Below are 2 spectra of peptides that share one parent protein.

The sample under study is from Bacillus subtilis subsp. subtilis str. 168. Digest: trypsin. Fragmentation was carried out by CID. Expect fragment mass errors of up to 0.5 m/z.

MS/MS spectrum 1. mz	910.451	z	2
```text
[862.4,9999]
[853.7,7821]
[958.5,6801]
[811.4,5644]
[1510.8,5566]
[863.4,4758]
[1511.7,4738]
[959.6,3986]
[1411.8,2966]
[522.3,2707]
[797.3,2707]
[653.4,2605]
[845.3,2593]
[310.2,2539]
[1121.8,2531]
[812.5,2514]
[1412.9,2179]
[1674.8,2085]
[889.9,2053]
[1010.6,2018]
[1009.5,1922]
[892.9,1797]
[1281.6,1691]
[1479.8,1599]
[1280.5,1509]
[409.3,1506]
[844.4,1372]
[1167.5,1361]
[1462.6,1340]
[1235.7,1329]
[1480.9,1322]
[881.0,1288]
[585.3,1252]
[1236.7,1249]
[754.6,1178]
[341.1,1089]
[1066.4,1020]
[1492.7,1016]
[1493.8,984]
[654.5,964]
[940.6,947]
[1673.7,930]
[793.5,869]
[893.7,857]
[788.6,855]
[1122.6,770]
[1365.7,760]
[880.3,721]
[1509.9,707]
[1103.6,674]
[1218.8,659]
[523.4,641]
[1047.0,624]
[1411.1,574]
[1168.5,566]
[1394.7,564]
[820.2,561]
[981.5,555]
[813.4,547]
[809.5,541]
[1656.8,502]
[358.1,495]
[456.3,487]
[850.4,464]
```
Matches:
* (+43.01)-ALLDENYFGTMLVYK (fairly high)
Peak assignments: 310.2 y2, 341.1 b3, 409.3 y3, 456.3 b4, 522.3 y4, 523.4 y4 13C, 585.3 b5, 653.4 y5, 654.5 y5 13C, 754.6 y6, 793.5 y7-H2O, 811.4 y7, 812.5 y7 13C, 844.4 b7-H2O, 845.3 b7-NH3, 853.7 y14²⁺, 862.4 b7, 863.4 b7 13C, 940.6 y8-H2O, 958.5 y8, 959.6 y8 13C, 981.5 a8, 1009.5 b8, 1066.4 b9, 1103.6 y9-H2O, 1167.5 b10, 1168.5 b10 13C, 1235.7 y10, 1236.7 y10 13C, 1281.6 b11-NH3, 1394.7 b12-NH3, 1411.8 b12, 1412.9 b12 13C, 1479.8 y12, 1480.9 y12 13C, 1492.7 b13-H2O, 1493.8 b13-H2O 13C, 1510.8 b13, 1511.7 b13 13C, 1656.8 b14-NH3, 1673.7 b14

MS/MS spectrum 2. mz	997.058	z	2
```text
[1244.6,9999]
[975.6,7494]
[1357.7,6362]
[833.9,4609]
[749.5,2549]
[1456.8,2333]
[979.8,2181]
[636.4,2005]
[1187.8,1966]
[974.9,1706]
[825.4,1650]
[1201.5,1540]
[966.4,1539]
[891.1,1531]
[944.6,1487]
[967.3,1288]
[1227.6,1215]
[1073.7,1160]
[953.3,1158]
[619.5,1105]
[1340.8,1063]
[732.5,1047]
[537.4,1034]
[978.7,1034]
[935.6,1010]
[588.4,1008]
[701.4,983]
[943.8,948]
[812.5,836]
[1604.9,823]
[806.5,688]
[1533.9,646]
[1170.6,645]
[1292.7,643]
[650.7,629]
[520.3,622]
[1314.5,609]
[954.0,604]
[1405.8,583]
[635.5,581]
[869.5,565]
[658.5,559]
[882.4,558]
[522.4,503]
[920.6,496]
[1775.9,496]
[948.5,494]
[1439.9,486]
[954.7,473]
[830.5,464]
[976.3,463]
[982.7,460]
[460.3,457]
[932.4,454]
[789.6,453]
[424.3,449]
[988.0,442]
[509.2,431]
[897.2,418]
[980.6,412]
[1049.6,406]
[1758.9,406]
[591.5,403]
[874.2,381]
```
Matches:
* VLNPIVIGNENEIQAK(+43.01)AK (fairly high)
Peak assignments: 424.3 b4, 460.3 y4, 520.3 b5-NH3, 537.4 b5, 588.4 y5, 619.5 b6-NH3, 636.4 b6, 701.4 y6, 732.5 b7-NH3, 749.5 b7, 789.6 b8-NH3, 806.5 b8, 812.5 y7-H2O, 830.5 y7, 833.9 y15²⁺, 891.1 y16²⁺, 920.6 b9, 944.6 y8, 1049.6 b10, 1073.7 y9, 1170.6 y10-NH3, 1187.8 y10, 1227.6 y11-NH3, 1244.6 y11, 1292.7 b12, 1340.8 y12-NH3, 1357.7 y12, 1405.8 b13, 1439.9 y13-NH3, 1456.8 y13, 1533.9 b14, 1604.9 b15, 1758.9 b16-NH3, 1775.9 b16

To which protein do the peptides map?
Phosphate acetyltransferase (pta, P39646).

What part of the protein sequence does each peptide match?
VLNPIVIGNENEIQAKAK (41-58), ALLDENYFGTMLVYK (101-115).

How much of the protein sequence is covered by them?
33 of 323 residues (10%).